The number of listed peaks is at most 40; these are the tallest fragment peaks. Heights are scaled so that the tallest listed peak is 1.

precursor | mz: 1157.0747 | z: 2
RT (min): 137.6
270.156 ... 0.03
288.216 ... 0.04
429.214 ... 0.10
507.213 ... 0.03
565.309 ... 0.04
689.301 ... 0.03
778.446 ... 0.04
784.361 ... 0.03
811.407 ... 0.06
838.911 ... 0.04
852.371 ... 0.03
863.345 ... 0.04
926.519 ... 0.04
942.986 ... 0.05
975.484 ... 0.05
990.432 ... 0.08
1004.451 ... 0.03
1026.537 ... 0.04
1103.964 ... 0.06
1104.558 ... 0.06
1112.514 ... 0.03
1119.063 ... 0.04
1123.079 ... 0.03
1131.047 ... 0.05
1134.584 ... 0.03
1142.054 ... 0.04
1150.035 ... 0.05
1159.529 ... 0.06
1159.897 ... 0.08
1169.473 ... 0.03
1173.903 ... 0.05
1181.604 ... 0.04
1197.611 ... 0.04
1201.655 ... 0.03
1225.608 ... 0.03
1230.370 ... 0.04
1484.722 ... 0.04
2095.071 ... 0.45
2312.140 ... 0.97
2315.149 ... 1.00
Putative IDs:
1) AM[Oxidation]PLPEEVTQILEENSDLIR (probable, 90%)
Formula: C99H165N25O36S
Monoisotopic mass: 2312.1570 Da
Protein match: Elongation factor-like GTPase 1 (EFL1, Q7Z2Z2)
Species: Homo sapiens
Order taken from the database: A1-M2, P3-L4, P5-E7, V8-Q10, E13-R20
Fragment matches: {"429.214": "b4", "784.361": "b7", "942.986": "y16²⁺", "975.484": "y8", "1112.514": "b10", "1197.611": "a11", "1201.655": "y10", "1225.608": "b11", "2095.071": "y18"}

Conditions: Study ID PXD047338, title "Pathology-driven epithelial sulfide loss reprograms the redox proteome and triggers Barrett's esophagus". The sample analysed here came from Homo sapiens. Experimental condition: material: esophageal biopsy. Protease: trypsin. Spectra from timsTOF Pro 2.